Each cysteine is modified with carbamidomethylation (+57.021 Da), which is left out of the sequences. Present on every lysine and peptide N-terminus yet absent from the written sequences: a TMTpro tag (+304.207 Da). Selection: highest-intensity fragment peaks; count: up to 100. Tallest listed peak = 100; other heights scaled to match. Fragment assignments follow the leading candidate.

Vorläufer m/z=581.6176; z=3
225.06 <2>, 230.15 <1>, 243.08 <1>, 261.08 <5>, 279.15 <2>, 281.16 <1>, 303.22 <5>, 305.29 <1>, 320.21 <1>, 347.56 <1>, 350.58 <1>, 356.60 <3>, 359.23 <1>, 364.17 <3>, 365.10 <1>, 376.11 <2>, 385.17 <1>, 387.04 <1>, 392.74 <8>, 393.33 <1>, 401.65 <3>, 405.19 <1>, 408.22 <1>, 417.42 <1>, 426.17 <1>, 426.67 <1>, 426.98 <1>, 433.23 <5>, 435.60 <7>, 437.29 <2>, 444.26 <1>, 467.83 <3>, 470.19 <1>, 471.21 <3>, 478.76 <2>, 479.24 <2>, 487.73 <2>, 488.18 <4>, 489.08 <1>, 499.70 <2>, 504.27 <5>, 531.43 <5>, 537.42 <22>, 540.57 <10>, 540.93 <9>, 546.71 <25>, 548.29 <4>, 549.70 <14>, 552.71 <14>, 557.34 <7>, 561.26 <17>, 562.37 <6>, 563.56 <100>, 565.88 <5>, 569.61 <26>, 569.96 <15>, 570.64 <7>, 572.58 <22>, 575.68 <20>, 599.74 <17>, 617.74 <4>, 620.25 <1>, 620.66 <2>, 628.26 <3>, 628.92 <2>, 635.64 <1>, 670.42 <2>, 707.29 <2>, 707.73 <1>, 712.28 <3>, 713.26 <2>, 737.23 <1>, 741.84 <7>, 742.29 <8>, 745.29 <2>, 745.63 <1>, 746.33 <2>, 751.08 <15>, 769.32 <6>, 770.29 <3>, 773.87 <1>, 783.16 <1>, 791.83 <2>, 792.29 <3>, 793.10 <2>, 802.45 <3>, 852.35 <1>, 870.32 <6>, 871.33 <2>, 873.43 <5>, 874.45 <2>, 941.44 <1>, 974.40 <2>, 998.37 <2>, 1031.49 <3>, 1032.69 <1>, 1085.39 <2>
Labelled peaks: 488.18: y5+, 712.28: y7+, 769.32: y8+, 870.32: y9+, 435.60: y9++, 471.21: y10++, 998.37: y11+, 499.70: y11++, 433.23: b1+, 504.27: b2+, 561.26: b3+, 802.45: b6+, 873.43: b7+, 1031.49: b9+, 628.26: b11++, 707.29: b13++, 751.08: b14++, 546.71: b15+++, 225.06: y2-H2O+, 741.84: b14-H2O++, 489.08: y5+ iso1, 562.37: b3+ iso1, 713.26: y7+ iso1, 770.29: y8+ iso1, 871.33: y9+ iso1, 874.45: b7+ iso1, 1032.69: b9+ iso1
Top candidate: QAGPSGATGHSTGSHS
P(correct): 99%
Elemental formula: C64[13C]7H112N22[15N]2O27; Monoisotopic mass: 1741.8304 Da; Precursor mass error: +0.3 ppm; Measured neutral mass: 1741.831 Da; Order taken from the database: P4-S5, H10-S11, T12-G13

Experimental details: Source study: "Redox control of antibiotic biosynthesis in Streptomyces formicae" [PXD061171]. The biological material was derived from Streptomyces formicae. Conditions of this sample: material: whole-cell biomass; medium: SFM agar; time: 5 days growth. The protease used was trypsin. Peptides were fragmented with CID and the spectra were recorded on Orbitrap Eclipse. Fragments were measured at unit resolution, so match them within 0.5 m/z.